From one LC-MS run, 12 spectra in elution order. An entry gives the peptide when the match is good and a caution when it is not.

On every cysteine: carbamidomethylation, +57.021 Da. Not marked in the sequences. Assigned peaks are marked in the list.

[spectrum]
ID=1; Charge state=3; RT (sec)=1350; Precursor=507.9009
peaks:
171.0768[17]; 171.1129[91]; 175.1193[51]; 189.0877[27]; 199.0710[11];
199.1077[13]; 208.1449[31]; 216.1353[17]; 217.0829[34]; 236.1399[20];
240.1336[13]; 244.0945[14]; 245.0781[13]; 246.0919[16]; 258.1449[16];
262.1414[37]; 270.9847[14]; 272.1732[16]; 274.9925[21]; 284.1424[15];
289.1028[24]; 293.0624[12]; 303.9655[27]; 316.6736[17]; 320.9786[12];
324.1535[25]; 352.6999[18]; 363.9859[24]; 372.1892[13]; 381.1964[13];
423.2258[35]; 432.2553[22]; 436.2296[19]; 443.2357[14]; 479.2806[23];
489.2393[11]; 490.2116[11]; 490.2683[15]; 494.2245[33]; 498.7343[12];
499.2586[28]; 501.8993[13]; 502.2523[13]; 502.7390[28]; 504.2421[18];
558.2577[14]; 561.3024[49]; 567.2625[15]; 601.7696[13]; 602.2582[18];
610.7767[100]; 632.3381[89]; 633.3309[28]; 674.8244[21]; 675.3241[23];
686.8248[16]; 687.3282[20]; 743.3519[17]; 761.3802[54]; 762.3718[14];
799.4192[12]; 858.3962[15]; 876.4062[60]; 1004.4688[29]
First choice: no peptide assigned

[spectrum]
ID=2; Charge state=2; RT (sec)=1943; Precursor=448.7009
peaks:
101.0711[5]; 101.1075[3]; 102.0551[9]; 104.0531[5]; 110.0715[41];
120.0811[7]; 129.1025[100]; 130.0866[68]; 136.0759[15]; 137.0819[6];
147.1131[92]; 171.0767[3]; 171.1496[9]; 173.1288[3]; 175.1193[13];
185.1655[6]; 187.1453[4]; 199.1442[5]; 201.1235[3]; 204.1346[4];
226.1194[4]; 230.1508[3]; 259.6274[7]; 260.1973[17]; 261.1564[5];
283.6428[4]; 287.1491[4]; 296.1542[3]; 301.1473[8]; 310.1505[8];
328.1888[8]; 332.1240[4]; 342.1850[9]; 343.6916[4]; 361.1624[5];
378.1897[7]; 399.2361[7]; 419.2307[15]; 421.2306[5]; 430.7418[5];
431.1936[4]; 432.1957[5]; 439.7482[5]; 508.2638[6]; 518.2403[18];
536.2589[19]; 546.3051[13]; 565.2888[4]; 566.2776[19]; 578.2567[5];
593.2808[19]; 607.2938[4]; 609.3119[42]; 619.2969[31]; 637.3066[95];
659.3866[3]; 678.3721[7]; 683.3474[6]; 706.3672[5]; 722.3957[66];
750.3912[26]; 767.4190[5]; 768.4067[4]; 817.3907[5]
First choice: unassigned

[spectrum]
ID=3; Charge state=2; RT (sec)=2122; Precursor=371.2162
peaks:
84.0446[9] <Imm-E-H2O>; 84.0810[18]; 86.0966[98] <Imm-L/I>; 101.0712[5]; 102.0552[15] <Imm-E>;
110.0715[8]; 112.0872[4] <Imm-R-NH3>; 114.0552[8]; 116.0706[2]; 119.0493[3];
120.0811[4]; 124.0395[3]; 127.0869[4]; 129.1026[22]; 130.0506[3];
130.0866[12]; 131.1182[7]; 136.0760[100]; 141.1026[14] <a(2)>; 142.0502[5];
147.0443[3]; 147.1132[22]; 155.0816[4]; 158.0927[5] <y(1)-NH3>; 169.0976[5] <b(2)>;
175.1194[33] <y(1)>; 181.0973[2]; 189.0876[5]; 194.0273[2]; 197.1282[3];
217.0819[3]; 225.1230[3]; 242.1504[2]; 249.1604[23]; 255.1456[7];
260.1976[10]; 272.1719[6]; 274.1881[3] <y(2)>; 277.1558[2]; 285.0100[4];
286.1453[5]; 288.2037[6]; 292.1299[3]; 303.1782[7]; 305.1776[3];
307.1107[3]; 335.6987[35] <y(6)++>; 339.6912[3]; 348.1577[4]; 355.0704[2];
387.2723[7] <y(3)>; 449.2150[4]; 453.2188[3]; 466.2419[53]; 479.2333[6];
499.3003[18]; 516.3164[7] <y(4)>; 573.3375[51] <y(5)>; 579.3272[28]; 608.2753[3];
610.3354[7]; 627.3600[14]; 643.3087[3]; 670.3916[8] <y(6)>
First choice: APGELVR [strong, 95%]
Precursor mass error: -0.3 ppm
Stretches of unproven order: none

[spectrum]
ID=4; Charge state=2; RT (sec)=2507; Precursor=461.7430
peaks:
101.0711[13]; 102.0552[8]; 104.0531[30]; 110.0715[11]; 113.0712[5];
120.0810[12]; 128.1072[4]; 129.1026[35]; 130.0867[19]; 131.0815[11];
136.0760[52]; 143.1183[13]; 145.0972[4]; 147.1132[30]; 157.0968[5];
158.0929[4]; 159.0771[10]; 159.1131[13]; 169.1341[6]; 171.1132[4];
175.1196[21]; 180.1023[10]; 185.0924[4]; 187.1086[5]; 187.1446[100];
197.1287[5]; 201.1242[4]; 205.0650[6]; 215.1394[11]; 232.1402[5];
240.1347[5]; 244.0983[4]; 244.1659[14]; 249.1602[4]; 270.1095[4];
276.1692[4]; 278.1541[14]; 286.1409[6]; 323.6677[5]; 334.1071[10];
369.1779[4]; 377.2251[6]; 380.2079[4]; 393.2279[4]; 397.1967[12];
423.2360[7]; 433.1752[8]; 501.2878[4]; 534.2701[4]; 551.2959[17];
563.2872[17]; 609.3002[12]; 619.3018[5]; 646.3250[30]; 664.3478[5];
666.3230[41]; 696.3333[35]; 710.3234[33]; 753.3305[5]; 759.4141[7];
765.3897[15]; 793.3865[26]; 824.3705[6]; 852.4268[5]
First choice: none found

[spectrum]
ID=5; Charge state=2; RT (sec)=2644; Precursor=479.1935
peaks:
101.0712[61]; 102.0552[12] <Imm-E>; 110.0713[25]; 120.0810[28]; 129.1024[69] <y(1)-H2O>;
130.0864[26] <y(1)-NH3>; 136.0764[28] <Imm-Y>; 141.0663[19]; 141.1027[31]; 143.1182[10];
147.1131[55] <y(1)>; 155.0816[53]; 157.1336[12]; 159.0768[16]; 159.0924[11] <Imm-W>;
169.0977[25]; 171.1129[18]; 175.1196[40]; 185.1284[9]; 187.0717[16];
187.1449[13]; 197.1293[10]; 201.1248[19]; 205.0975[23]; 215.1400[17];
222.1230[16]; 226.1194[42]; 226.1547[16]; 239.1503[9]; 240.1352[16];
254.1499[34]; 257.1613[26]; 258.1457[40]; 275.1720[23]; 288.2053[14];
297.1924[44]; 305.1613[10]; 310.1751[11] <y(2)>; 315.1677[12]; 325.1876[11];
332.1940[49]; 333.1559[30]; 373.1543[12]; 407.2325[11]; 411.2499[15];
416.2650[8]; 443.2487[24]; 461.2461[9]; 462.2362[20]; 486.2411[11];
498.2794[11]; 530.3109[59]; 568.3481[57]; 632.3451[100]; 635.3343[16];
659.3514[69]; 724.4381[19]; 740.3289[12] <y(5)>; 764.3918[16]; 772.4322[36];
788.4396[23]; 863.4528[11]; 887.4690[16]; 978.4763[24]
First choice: GCEDWYK [weak, 50%]
Probably mixed in: LGATIDVEHSHVR (3+), giving b(2) 171.1129, y(1) 175.1196, y(4) 498.2794, y(5) 635.3343, y(7) 863.4528, y(8) 978.4763

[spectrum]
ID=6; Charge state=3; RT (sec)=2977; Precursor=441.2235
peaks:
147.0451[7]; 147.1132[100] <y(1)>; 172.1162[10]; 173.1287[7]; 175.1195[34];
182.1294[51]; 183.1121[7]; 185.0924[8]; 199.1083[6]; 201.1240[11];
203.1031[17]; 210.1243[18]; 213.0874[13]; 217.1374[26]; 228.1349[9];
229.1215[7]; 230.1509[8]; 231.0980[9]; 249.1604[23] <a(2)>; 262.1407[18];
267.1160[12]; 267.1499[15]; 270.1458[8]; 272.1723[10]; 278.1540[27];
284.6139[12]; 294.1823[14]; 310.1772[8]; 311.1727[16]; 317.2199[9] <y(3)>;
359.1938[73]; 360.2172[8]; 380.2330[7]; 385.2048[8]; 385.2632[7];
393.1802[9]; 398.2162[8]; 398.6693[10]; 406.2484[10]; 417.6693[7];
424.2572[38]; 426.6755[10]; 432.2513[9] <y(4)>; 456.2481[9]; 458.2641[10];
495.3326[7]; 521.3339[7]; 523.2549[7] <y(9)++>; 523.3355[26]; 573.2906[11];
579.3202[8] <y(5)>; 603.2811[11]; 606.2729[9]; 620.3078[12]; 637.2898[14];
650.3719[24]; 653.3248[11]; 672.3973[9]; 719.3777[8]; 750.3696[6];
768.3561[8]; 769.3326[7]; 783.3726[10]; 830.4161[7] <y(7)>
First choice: YLSQNHFDGLK [strong, 85%]
Precursor mass error: +1.8 ppm
Stretches of unproven order: Y1-L2, S3-Q4, N5-H6, G9-L10

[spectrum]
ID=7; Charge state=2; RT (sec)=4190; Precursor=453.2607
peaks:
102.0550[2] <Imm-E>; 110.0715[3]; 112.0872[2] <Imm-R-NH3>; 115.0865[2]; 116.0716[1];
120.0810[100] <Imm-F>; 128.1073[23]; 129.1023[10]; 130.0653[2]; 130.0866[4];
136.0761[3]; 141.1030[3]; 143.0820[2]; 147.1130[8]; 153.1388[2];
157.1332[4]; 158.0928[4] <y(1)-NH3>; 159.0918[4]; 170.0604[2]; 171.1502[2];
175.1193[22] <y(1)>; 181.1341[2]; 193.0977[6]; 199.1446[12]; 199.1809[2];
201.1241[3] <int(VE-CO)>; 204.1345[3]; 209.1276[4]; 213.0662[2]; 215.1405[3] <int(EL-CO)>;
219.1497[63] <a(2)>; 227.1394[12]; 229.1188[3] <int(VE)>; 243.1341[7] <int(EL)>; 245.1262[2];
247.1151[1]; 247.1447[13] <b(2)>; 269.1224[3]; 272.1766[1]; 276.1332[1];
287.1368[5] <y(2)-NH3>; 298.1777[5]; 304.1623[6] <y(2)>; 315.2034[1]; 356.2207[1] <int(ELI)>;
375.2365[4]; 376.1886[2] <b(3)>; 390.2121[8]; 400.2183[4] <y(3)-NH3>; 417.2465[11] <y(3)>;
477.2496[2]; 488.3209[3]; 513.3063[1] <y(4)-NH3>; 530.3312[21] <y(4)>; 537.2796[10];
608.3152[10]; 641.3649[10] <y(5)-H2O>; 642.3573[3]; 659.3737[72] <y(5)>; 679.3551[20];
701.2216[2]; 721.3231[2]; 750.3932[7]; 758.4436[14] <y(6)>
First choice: FVELIER [very strong, 98%]
Precursor mass error: +5.5 ppm
Stretches of unproven order: none

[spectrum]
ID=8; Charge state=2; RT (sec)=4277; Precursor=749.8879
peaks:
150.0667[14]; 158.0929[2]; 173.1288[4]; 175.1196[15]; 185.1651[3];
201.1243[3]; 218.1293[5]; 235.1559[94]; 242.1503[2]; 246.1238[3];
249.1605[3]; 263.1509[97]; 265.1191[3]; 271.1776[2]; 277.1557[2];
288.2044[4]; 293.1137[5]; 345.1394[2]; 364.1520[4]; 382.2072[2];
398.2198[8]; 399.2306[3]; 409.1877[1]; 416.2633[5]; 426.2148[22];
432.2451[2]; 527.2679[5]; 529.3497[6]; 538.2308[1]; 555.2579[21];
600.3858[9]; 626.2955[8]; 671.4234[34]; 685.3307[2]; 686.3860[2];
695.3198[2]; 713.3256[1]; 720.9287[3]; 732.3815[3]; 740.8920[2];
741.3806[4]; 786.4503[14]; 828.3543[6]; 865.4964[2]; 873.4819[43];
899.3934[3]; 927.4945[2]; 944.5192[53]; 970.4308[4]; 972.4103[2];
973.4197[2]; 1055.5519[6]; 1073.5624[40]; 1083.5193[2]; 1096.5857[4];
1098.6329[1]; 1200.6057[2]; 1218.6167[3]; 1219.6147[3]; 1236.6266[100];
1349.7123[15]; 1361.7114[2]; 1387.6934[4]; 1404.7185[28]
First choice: not identified

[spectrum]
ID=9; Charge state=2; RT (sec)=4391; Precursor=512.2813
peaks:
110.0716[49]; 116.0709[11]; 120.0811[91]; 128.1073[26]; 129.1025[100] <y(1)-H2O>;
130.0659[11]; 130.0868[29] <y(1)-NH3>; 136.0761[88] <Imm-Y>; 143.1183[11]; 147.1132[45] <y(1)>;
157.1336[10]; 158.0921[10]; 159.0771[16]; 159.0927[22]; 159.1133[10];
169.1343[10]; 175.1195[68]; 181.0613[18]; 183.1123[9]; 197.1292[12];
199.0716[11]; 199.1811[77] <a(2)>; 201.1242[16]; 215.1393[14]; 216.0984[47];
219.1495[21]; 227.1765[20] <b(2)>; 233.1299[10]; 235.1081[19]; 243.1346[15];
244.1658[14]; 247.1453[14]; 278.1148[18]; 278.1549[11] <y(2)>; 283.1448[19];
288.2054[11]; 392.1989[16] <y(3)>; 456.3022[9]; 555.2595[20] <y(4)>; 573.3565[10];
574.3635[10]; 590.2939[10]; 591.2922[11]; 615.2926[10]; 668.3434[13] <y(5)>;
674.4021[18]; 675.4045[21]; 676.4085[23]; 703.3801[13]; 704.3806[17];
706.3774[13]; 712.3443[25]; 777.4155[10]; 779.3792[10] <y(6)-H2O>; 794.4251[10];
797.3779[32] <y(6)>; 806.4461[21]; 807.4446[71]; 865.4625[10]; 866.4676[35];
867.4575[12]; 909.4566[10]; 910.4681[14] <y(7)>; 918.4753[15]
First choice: IIEIYNMK [very strong, 98%]
Precursor mass error: +1.0 ppm
Stretches of unproven order: none

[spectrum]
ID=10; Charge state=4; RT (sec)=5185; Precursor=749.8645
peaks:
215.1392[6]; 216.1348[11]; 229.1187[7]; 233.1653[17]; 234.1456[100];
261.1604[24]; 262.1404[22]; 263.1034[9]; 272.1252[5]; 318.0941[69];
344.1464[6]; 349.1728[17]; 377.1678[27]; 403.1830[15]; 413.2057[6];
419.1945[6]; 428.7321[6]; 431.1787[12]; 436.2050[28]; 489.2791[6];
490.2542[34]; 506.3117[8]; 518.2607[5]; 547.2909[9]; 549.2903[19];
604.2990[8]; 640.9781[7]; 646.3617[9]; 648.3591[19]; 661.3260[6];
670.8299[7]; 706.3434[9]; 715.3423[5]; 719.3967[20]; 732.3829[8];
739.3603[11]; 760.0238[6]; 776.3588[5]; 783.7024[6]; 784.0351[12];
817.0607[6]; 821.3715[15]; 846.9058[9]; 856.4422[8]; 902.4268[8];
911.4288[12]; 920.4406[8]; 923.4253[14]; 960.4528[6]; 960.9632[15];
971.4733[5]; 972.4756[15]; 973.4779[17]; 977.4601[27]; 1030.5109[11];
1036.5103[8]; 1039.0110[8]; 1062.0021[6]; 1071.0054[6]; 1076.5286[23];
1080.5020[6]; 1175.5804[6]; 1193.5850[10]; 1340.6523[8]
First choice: no peptide assigned

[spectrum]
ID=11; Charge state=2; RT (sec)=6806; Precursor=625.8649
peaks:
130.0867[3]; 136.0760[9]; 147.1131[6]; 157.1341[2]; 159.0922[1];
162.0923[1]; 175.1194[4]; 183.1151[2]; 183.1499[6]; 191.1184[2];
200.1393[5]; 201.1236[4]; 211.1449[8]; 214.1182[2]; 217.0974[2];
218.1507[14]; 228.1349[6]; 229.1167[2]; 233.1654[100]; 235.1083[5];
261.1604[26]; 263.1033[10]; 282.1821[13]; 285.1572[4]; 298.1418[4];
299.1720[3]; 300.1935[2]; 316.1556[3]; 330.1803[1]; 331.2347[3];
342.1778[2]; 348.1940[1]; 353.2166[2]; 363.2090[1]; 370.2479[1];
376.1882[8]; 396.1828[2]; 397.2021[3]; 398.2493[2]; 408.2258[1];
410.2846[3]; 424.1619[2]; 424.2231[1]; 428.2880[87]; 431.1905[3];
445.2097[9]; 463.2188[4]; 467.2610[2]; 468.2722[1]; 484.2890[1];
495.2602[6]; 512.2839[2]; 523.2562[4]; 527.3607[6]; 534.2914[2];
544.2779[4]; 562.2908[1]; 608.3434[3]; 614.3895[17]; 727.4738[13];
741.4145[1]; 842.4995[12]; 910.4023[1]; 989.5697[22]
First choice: no peptide assigned

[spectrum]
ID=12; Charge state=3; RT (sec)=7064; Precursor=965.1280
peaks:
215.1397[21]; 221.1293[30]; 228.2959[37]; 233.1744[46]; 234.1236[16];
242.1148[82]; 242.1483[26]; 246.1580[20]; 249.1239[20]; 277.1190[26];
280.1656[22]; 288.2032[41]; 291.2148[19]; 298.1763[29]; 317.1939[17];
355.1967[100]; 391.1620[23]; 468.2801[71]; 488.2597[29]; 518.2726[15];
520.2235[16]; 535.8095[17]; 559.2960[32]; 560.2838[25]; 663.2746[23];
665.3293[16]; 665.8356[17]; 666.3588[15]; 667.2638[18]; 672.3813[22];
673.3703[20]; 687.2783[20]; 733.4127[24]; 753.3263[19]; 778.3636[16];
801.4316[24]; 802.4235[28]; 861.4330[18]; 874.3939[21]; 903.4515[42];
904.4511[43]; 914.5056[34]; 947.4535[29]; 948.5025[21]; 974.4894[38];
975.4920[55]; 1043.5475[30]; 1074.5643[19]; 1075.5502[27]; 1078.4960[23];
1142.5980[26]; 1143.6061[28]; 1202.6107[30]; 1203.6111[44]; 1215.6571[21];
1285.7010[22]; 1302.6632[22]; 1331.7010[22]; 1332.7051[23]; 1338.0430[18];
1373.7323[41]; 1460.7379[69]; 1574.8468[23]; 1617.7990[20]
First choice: unknown

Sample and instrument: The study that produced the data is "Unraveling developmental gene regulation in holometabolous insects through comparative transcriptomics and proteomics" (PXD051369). Organism(s): Bombyx mori. Sample details: material: whole animal; time: pupa, day 3 post-pupation; stage: pupa. The digestion used trypsin. Run on Orbitrap Exploris 480, fragmented with HCD.